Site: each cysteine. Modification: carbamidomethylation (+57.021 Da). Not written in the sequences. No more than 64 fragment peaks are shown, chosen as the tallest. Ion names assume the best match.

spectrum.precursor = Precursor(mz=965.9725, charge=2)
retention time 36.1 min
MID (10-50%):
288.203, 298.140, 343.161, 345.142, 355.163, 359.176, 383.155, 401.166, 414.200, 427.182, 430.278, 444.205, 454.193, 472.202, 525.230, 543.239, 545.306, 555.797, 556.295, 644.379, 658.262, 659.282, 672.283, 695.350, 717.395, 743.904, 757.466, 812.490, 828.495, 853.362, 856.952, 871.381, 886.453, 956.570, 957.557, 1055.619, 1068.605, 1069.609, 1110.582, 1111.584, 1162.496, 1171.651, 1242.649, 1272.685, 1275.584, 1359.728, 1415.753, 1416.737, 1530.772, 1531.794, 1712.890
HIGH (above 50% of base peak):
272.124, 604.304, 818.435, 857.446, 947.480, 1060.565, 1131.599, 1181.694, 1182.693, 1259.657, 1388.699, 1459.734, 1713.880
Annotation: 288.20: y(2) +IR, 604.30: y(5) +SND, 717.40: y(6) +L, 818.44: y(7) +T, 947.48: y(8) +E, 1060.57: y(9) +L, 1131.60: y(10) +A, 1259.66: y(11) +Q, 1388.70: y(12) +E, 1459.73: y(13) +A, 1530.77: y(14) +A, 272.12: b(3) +EAA, 401.17: b(4) +E, 472.20: b(5) +A, 543.24: b(6) +A, 672.28: b(7) +E, 871.38: b(9) +QA, 383.16: b(4)-H2O, 454.19: b(5)-H2O, 525.23: b(6)-H2O, 853.36: b(9)-H2O, 444.21: a(5), 343.16: internal-NDI
Best candidate: EAAEAAEQALETLSNDIR [99%]
PTMs: none; Formula: C79H131N23O33; Theoretical neutral mass: 1929.9280 Da; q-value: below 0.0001
Another precursor seems to contribute: KLITDLQAQGIPAEGSTDVQALVDLAAR, charge 3, m/z 965.20; its peaks: 430.28: y(4), 545.31: y(5), 812.49: b(7), 828.50: y(8), 1055.62: y(10), 1068.61: b(10), 1181.69: b(11), 1415.75: y(14), 1712.89: y(17)

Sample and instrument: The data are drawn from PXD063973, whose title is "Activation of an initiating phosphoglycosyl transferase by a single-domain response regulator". The sample derives from Myxococcus xanthus DK 1622. Proteins were proteolysed with trypsin. Spectra were acquired by HCD fragmentation; the instrument was Orbitrap Exploris 480.